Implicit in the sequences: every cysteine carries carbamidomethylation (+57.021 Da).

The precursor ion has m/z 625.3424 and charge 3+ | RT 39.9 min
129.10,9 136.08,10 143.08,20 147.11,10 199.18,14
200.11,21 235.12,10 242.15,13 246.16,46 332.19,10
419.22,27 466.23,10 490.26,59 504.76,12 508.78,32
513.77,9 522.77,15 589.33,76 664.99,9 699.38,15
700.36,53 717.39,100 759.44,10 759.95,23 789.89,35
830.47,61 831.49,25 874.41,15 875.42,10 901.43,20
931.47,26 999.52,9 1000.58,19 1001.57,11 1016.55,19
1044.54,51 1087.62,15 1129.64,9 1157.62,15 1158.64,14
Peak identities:
y1	147.11
y3	332.19
y4	419.22
y5	490.26
y6	589.33
y7	717.39
y8	830.47
y10	1000.58
y11	1087.62
b1	200.11
b9	931.47
b9 2+	466.23
b10	1044.54
b10 2+	522.77
b11	1157.62
y1-H2O	129.10
y7-H2O	699.38
y7-NH3	700.36
b10-H2O 2+	513.77
a10	1016.55
a11	1129.64
int(IQ)	242.15
Sequence: (carb)-RKPSSSTSGLIQVASNAK, 0.99
Modified residues: carbamylation on the N-terminus
Elemental formula: C77H136N26O28
Calculated mass: 1873.0017 Da
Mass error: +1.9 ppm
Matched intensity: 66%
Backbone bonds with an ion: 11 of 17
Source protein: MAX gene-associated protein (MGA, Q8IWI9)
Residues: 1467-1484
Observed mass: 1873.005 Da
Order taken from the database: K2-T7, N16-A17

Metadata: The sample analysed here came from Homo sapiens. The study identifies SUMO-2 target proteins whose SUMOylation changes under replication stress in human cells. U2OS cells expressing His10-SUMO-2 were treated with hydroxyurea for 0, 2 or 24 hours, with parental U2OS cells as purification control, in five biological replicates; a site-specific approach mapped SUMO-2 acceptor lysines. Experimental condition: strain: U2OS; treatment: hydroxyurea; time: 24 h; extract: His10-SUMO-2 conjugate purification (denaturing). The digest was prepared with trypsin. Peptide fragmentation: HCD.